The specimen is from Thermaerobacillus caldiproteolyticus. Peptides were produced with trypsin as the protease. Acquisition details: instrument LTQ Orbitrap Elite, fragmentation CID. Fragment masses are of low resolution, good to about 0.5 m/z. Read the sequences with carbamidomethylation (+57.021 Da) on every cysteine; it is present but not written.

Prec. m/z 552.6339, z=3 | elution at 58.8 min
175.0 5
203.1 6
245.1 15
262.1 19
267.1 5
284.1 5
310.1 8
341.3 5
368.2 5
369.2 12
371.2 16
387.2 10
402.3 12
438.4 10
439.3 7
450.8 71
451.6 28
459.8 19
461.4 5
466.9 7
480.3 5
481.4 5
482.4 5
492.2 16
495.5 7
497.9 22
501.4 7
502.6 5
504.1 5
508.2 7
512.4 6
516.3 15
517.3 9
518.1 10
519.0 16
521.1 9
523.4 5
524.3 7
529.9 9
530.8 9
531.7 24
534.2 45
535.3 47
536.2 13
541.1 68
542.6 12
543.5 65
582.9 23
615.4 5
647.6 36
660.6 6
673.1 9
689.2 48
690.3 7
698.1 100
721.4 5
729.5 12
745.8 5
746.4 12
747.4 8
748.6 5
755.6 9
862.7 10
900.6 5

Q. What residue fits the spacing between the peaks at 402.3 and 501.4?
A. Gap 99.1: valine (V), residue mass 99.1.

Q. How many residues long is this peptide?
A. Residues: 14.

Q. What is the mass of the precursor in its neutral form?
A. That works out to 1654.880 Da: (m/z − 1.00728) × 3.

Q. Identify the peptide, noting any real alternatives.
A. FNTEKPPLNNVNIR
Certainty: high

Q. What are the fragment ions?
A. 175.0: y1+, 402.3: y3+, 501.4: y4+, 615.4: y5+, 729.5: y6+, 519.0: y9++, 582.9: y10++, 647.6: y11++, 698.1: y12++, 262.1: b2+, 492.2: b4+, 521.1: b9++, 245.1: b2-NH3+

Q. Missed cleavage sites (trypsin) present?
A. No site was missed.

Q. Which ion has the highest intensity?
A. m/z: 698.1 | Ion: y12++ | Description: the last 12 residues (TEKPPLNNVNIR), charge 2+